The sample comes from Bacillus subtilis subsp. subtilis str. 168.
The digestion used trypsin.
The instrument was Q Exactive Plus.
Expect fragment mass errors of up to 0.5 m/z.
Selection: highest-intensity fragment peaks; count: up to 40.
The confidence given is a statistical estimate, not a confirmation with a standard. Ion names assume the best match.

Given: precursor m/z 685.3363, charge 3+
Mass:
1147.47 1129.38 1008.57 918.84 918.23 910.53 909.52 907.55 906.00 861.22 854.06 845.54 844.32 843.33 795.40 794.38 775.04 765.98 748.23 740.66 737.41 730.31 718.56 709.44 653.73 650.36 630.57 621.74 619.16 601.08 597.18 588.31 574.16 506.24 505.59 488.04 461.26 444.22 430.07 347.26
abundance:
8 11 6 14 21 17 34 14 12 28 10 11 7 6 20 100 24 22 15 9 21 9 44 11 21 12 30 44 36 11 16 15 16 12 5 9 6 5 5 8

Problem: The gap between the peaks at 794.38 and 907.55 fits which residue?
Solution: The peaks are 113.17 apart, matching leucine or isoleucine (L/I) with residue mass 113.08.

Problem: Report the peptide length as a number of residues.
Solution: Residues: 19.

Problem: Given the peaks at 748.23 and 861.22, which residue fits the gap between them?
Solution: The step is 112.99; leucine or isoleucine (L/I) has residue mass 113.08 and matches it.

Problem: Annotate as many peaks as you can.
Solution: 794.38 y7 | 718.56 y13++ | 621.74 b12-H2O++ | 619.16 b6 | 909.52 y17-H2O++ | 630.57 b12++ | 861.22 b8 | 775.04 y14++ | 765.98 y14-H2O++ | 737.41 y6 | 653.73 y12++ | 795.40 y7 13C | 574.16 y5 | 597.18 y11++ | 588.31 y11-H2O++ | 748.23 b7 | 918.84 y17++ | 907.55 y8 | 506.24 b5 | 650.36 b13-H2O++ | 906.00 b17++ | 1129.38 b11-H2O | 709.44 y13-H2O++ | 601.08 b6-H2O | 854.06 y16++ | 730.31 b7-H2O | 740.66 b14++ | 488.04 b5-H2O | 1147.47 b11 | 347.26 y3 | 844.32 b8-NH3 | 843.33 b8-H2O | 1008.57 y9 | 461.26 y4 | 444.22 y4-NH3

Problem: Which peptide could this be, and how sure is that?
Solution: SMESAIEIGQTLGYINCPK - high, 99%

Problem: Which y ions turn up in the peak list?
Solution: y3, y4, y5, y6, y7, y8, y9, y11, y12, y13, y14, y16 and y17.

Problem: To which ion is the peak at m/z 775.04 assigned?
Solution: Ion: y14++. m/z: 775.04. Corresponds to the last 14 residues (IEIGQTLGYINCPK), charge 2+.

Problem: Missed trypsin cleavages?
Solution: None present.